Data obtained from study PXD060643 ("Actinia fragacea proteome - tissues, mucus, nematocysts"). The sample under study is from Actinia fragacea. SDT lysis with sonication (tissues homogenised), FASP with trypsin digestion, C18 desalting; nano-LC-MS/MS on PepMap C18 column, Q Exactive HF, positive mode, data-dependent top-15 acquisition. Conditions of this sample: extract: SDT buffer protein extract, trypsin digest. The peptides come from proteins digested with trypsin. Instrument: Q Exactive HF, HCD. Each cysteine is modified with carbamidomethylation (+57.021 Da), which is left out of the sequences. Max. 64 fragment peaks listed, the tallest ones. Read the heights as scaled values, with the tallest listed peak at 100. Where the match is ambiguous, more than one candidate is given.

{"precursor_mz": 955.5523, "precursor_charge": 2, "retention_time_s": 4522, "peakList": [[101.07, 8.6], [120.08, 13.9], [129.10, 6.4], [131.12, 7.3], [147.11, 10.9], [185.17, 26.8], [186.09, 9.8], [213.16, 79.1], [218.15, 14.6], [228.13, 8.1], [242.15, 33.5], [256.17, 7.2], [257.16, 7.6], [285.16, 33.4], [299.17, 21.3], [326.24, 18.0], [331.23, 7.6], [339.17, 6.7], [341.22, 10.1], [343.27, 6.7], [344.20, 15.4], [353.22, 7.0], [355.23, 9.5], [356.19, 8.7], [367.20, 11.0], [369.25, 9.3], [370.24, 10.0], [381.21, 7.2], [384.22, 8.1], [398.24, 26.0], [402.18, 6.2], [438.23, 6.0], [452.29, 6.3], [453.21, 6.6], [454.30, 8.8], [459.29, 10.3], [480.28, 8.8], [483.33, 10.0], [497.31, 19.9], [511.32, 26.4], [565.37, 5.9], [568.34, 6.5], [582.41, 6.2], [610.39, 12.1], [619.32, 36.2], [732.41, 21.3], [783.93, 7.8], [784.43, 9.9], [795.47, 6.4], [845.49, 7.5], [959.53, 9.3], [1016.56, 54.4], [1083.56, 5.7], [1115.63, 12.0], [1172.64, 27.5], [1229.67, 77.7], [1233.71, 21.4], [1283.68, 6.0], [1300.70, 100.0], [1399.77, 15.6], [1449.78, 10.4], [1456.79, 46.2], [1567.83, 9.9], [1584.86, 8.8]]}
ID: VLIQGVAGGVGNLLCQLAK (high, 99%)
Error: +4.3 ppm | Share of listed intensity explained: 79% | Cleavages seen: 17 of 18 | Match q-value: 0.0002 | Protein match: Uncharacterized protein LOC116307088 (LOC116307088, A0A6P8J0U0) | Position in protein: 174-192 | Neutral mass: 1909.090 Da
Peak identities: Q immonium 101.07 | y1-H2O 129.10 | y1 147.11 | a2 185.17 | QG internal 186.09 | b2 213.16 | y2 218.15 | NL internal 228.13 | IQ internal 242.15 | QGV internal 285.16 | IQG internal 299.17 | b3 326.24 | y3 331.23 | NLL internal 341.22 | LIQ internal 355.23 | QGVA internal 356.19 | VGNL internal 384.22 | IQGV internal 398.24 | LCQ internal 402.18 | b4 454.30 | y4 459.29 | a5 483.33 | b5 511.32 | b6 610.39 | y5 619.32 | y6 732.41 | b9 795.47 | y7 845.49 | y8 959.53 | y9 1016.56 | y10 1115.63 | y11 1172.64 | y12 1229.67 | y13-NH3 1283.68 | y13 1300.70 | y14 1399.77 | y15 1456.79 | y16-NH3 1567.83 | y16 1584.86